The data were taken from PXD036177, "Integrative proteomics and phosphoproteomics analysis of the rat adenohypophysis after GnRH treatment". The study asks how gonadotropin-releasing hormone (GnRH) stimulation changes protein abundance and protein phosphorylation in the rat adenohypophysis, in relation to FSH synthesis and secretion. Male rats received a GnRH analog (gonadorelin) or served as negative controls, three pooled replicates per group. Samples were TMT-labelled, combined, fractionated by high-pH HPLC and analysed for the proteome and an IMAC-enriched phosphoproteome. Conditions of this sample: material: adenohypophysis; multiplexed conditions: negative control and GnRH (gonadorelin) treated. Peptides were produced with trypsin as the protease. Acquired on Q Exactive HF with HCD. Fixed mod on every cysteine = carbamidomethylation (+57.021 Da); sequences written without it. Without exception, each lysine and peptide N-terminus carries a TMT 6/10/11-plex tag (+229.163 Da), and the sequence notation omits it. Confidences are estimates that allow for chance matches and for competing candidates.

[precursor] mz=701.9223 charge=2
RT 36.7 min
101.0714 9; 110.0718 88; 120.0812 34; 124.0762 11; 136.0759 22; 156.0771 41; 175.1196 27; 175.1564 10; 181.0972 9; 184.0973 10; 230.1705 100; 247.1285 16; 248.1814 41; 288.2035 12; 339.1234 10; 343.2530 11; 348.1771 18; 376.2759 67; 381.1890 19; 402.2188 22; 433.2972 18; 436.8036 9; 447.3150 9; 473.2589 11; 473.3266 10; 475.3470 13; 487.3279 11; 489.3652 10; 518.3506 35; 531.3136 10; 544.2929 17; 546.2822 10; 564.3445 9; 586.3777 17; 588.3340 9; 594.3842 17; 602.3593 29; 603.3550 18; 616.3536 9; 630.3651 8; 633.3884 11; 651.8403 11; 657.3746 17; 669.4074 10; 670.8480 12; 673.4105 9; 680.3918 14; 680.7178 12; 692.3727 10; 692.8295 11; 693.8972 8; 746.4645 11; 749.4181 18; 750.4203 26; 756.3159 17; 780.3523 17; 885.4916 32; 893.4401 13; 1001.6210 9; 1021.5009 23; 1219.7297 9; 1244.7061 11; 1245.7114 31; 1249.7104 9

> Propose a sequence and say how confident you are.
GDAALLDAAK (99%)

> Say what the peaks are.
intact tag 230.1705
y(1)+ 376.2759
y(3)+ 518.3506
b(7)+ 885.4916
b(2)+ 402.2188
b(5)+ 657.3746
b(4)+ 544.2929
b(3)+ 473.2589
y(4)+ 633.3884
y(5)+ 746.4645
y(2)+ 447.3150
y(4)-NH3+ 616.3536
y(8)+ 1001.6210

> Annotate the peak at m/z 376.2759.
Peak at m/z 376.2759, assigned y(1)+: the last residue (K), charge 1+.